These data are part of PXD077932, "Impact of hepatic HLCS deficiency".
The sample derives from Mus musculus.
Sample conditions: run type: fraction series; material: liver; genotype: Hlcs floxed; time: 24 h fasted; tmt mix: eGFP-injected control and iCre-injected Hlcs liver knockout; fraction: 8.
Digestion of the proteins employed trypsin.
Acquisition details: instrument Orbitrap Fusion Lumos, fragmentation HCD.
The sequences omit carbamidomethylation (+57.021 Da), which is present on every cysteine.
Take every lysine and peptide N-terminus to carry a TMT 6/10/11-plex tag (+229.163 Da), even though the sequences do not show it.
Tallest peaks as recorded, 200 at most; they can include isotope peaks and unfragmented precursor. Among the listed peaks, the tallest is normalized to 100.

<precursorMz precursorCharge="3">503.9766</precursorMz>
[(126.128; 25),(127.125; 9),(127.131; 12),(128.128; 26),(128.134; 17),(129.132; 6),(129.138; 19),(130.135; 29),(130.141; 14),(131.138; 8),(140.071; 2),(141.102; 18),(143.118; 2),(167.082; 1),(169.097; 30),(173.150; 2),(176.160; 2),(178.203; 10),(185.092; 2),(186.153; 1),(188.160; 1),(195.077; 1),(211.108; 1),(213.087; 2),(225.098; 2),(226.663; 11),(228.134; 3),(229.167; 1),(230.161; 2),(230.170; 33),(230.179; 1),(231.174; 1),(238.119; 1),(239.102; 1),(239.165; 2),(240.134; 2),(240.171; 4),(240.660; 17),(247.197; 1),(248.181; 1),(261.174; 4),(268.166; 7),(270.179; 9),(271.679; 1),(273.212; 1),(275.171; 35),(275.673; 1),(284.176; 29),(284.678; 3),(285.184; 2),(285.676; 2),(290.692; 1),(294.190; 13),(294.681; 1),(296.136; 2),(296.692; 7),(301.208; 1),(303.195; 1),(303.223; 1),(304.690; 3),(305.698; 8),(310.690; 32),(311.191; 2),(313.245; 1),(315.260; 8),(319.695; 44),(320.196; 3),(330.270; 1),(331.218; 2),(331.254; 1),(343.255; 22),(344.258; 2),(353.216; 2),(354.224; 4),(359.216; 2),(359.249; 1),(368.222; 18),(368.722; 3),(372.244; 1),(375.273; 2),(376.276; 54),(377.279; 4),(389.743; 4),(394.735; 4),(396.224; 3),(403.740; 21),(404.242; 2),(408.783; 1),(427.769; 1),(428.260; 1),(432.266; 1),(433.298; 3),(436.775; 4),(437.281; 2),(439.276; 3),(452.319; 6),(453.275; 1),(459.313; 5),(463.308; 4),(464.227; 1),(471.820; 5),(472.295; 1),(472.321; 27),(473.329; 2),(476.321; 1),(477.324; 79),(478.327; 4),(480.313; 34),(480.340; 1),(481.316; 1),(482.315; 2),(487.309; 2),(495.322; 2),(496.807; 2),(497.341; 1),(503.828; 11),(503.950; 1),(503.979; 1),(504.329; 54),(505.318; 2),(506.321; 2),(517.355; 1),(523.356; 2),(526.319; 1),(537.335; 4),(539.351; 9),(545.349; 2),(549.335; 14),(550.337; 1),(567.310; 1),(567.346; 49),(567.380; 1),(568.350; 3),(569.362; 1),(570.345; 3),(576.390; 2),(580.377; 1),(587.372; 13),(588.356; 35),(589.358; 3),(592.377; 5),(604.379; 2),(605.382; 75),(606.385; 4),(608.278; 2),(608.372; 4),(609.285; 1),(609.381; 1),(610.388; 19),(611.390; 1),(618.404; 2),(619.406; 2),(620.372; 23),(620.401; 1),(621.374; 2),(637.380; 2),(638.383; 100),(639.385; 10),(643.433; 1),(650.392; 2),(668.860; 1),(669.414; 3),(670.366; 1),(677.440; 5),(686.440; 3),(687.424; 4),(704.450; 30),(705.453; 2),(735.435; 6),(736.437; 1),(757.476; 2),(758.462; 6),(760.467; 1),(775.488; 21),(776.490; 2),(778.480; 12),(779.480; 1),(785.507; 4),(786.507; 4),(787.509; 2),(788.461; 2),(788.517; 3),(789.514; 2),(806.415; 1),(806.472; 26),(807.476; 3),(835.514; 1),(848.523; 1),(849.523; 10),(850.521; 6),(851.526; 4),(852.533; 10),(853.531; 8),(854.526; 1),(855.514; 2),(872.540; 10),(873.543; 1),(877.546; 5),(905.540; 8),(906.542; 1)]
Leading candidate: LHSAPAVQTK - 99%
PTMs: only the fixed ones | Precursor mass error: -0.1 ppm | Bonds covered: 9 of 9 | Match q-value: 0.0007 | From protein: Trifunctional enzyme subunit beta, mitochondrial (Hadhb, Q99JY0) | Residues: 33-42 | Taxon: Mus musculus | Observed mass: 1508.908 Da | Specificity: one end was not made by the enzyme | Residues whose order the peaks leave open: none
Identified fragments:
126.128,reporter ion
127.125,reporter ion
127.131,reporter ion
128.128,reporter ion
128.134,reporter ion
129.132,reporter ion
129.138,reporter ion
130.135,reporter ion
130.141,reporter ion
131.138,reporter ion
141.102,internal-AP-CO
169.097,internal-AP
225.098,internal-HS
228.134,internal-VQ
230.161,y_2-H2O^2
230.170,cleaved tag
231.174,cleaved tag iso1
239.165,y_2^2
240.134,internal-APA
240.660,b_2^2
268.166,internal-PAV
275.171,b_3-H2O^2
275.673,b_3-H2O^2 iso1
284.176,b_3^2
284.678,b_3^2 iso1
294.190,y_3-H2O^2
294.681,y_3-NH3^2
296.136,internal-HSA
303.195,y_3^2
310.690,b_4-H2O^2
311.191,b_4-H2O^2 iso1
315.260,a_1
319.695,b_4^2
320.196,b_4^2 iso1
343.255,b_1
344.258,b_1 iso1
359.216,b_5-H2O^2
359.249,y_1-NH3
368.222,b_5^2
368.722,b_5^2 iso1
376.276,y_1
377.279,y_1 iso1
394.735,b_6-H2O^2
396.224,internal-PAVQ
403.740,b_6^2
404.242,b_6^2 iso1
427.769,y_6-H2O^2
428.260,y_6-NH3^2
436.775,y_6^2
452.319,a_2
453.275,b_7^2
459.313,y_2-H2O
472.295,y_7^2
477.324,y_2
478.327,y_2 iso1
480.313,b_2
481.316,b_2 iso1
503.979,parent^3
539.351,a_3
549.335,b_3-H2O
550.337,b_3-H2O iso1
567.346,b_3
568.350,b_3 iso1
587.372,y_3-H2O
588.356,y_3-NH3
589.358,y_3-NH3 iso1
605.382,y_3
606.385,y_3 iso1
610.388,a_4
611.390,a_4 iso1
620.372,b_4-H2O
621.374,b_4-H2O iso1
638.383,b_4
639.385,b_4 iso1
686.440,y_4-H2O
687.424,y_4-NH3
704.450,y_4
705.453,y_4 iso1
735.435,b_5
736.437,b_5 iso1
757.476,y_5-H2O
758.462,y_5-NH3
775.488,y_5
776.490,y_5 iso1
778.480,a_6
779.480,a_6 iso1
788.461,b_6-H2O
806.472,b_6
807.476,b_6 iso1
855.514,y_6-NH3
872.540,y_6
873.543,y_6 iso1
877.546,a_7
905.540,b_7
906.542,b_7 iso1